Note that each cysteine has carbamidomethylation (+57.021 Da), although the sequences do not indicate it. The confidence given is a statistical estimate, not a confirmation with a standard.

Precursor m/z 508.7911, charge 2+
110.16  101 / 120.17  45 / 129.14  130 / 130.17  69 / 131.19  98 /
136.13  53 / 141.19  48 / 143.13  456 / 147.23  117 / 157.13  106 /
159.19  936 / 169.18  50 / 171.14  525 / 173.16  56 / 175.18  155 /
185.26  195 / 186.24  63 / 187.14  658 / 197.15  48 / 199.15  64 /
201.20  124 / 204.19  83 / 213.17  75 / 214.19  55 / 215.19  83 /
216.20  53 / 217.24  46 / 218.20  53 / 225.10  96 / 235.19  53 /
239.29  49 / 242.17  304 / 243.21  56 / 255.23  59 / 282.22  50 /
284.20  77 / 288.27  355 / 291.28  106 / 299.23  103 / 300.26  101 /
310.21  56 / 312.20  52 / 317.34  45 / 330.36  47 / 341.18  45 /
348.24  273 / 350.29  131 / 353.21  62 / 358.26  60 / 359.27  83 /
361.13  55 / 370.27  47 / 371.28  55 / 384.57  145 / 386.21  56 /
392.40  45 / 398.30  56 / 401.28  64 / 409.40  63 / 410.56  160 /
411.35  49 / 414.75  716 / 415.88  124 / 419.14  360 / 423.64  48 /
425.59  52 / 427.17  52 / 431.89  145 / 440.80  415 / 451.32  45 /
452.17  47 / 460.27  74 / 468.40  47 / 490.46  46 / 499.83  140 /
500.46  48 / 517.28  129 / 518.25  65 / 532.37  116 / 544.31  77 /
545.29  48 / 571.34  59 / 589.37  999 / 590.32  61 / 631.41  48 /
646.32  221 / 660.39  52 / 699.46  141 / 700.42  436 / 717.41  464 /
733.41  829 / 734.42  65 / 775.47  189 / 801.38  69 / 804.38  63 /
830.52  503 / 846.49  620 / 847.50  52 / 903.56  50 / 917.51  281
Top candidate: SVIQGLAGSGK
Posterior probability: 99%
Formula: C43H77N13O15
Monoisotopic mass: 1015.5662 Da
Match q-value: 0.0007
Explained peaks:
- y(1)-H2O, 129.14
- y(1), 147.23
- a(2), 159.19
- b(2)-H2O, 169.18
- b(2), 187.14
- y(2), 204.19
- b(3)-H2O, 282.22
- y(3), 291.28
- b(3), 300.26
- y(4), 348.24
- y(8)²⁺, 359.27
- y(5)-H2O, 401.28
- y(5), 419.14
- parent-H2O²⁺, 499.83
- y(6), 532.37
- y(7)-H2O, 571.34
- y(7), 589.37
- y(7) M+1, 590.32
- y(8)-H2O, 699.46
- y(8), 717.41
- y(9), 830.52

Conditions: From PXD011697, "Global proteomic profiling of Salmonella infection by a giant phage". Sample species: Salmonella phage SPN3US. The peptides result from digestion with trypsin. The peptides were measured on Orbitrap Fusion Lumos. Fragment m/z values are accurate only to about 0.5.